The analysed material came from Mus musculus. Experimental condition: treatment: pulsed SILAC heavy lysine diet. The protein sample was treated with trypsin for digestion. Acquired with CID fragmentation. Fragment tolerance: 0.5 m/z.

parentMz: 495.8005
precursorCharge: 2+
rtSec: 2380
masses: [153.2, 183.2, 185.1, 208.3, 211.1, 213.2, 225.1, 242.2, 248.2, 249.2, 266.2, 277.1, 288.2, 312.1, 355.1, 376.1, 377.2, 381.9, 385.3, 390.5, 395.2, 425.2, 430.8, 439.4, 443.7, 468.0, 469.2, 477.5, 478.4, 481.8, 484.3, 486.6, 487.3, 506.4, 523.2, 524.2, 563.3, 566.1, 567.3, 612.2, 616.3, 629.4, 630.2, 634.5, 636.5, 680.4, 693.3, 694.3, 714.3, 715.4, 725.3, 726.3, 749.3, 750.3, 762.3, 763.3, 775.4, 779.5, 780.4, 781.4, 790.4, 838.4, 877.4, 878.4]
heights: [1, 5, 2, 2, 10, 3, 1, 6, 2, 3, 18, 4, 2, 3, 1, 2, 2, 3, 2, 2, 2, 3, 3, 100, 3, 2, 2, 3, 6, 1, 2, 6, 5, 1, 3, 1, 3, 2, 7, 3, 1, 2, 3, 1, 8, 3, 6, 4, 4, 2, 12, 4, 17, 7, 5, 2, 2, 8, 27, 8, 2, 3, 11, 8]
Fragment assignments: y_2+ = 266.2, y_3+ = 395.2, y_4+ = 523.2, y_5+ = 636.5, y_6+ = 693.3, y_7+ = 780.4, y_8+ = 877.4, y_8++ = 439.4, b_2+ = 211.1, b_4+ = 355.1, b_7+ = 725.3, b_8+ = 838.4, y_2-H2O+ = 248.2, y_2-NH3+ = 249.2, a_2+ = 183.2, y_4+ M+1 = 524.2, b_7+ M+1 = 726.3, y_7+ M+1 = 781.4
Best hit: IPSGLQELK(+6.02), confident, 99%
Elemental formula: C38[13C]6H77N11O14
Calculated monoisotopic mass: 989.5853 Da
Error: +1.2 ppm
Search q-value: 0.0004
Protein: Asporin (Aspn, Q99MQ4)
Residues: 297-305
Observed mass: 989.586 Da